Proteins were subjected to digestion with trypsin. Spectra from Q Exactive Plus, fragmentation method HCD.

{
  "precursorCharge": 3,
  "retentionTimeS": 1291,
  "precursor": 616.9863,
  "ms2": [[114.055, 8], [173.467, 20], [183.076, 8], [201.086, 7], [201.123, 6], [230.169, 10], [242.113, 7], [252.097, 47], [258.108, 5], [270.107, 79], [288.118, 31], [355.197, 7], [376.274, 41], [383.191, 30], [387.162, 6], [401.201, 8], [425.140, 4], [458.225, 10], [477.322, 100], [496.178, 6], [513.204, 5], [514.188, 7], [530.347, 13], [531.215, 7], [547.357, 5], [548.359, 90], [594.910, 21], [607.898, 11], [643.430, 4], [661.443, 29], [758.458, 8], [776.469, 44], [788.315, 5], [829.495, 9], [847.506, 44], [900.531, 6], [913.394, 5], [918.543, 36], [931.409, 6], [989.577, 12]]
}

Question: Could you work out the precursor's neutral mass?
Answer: The m/z less the proton mass (1.00728), all multiplied by 3, is 1847.937 Da.

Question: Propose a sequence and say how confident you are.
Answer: [Acetyl]-ASSLGSGGSNAAADLATK[TMT6plex]
Est. probability: 99%

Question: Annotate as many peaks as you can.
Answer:
* 114.055 = b1
* 183.076 = b2-18
* 201.086 = b2
* 201.123 = internal SL
* 230.169 = tag ion
* 258.108 = internal AAD
* 270.107 = b3-18
* 288.118 = b3
* 376.274 = y1
* 383.191 = b4-18
* 401.201 = b4
* 458.225 = b5
* 477.322 = y2
* 530.347 = y3-18
* 548.359 = y3
* 643.430 = y4-18
* 661.443 = y4
* 758.458 = y5-18
* 776.469 = y5
* 829.495 = y6-18
* 847.506 = y6
* 900.531 = y7-18
* 913.394 = b11-18
* 918.543 = y7
* 931.409 = b11
* 989.577 = y8

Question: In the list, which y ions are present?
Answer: y1, y2, y3, y4, y5, y6, y7 and y8.

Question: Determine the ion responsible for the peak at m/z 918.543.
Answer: Assignment for m/z 918.543: y7, i.e. the last 7 residues (AADLATK), charge 1+.

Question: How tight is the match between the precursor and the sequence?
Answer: The calculated m/z comes out at 616.9882, for an error of -3.1 ppm.

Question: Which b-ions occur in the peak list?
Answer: b1, b2, b3, b4, b5 and b11.